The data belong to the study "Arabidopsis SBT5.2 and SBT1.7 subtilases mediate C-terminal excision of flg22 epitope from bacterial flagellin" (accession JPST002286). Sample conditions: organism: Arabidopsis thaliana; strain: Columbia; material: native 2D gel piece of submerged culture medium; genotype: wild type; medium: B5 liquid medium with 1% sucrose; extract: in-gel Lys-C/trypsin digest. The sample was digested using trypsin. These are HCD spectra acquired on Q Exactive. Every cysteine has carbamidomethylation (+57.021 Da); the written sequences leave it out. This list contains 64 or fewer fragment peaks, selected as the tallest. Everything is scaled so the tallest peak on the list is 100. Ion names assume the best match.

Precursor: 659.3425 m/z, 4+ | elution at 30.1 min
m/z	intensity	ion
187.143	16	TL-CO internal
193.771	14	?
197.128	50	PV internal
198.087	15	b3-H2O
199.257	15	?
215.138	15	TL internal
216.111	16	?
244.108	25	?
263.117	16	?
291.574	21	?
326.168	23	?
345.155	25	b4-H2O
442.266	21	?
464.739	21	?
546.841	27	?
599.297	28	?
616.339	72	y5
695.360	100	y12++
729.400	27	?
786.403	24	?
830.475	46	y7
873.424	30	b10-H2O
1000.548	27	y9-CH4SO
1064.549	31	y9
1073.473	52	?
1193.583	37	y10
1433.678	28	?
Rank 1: GASFAVEGATLLGAPVESM(ox)TLNQQVK
Match probability: 60%
Neutral mass: 2633.341 Da